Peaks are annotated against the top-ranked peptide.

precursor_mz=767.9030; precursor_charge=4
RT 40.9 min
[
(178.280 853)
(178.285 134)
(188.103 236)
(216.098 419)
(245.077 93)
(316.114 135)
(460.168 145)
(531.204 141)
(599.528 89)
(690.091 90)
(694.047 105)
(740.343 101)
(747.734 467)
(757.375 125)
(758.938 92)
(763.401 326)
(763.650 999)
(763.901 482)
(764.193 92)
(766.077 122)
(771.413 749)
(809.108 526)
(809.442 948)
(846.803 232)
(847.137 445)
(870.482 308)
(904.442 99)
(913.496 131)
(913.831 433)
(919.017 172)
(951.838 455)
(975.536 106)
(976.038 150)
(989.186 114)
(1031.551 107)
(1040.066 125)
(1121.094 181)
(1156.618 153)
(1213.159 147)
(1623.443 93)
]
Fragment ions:
y14++ 758.938
y18++ 975.536
y20++ 1121.094
y20+++ 747.734
y21++ 1156.618
y21+++ 771.413
y22++ 1213.159
y22+++ 809.108
y23+++ 846.803
y24+++ 870.482
y25+++ 913.496
y26+++ 951.838
b2+ 216.098
b4+ 460.168
b5+ 531.204
b7+ 757.375
b7-NH3+ 740.343
a2+ 188.103
precursor-H2O++++ 763.401
precursor-NH3++++ 763.650
internal DE 245.077
internal DEA 316.114
precursor-NH3++++ isotope 763.901
y22+++ isotope 809.442
y23+++ isotope 847.137
y18++ isotope 976.038
Putative IDs:
* NTDEALLAYQNGYVHLHTRVAVAANSLK	fairly high
Calculated monoisotopic mass: 3067.5839 Da
Cleavages seen: 9 of 27
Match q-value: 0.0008
Source protein: DNA-directed RNA polymerase subunit beta' (rpoC, P37871)
Location: 518-545
Organism: Bacillus subtilis
Precursor neutral mass: 3067.583 Da
Residues the ladder does not order: N1-T2, Y9-Q10, N11-V14, H15-K28

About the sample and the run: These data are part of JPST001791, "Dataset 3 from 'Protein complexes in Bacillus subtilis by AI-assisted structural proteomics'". Species: Bacillus subtilis subsp. subtilis str. 168. Experimental condition: strain: 168; material: cells, soluble proteome; treatment: in-cell crosslinking with DSSO; extract: crosslinked peptides enriched by cation exchange and size exclusion chromatography. Protease used: trypsin. Instrument = Orbitrap Fusion Lumos.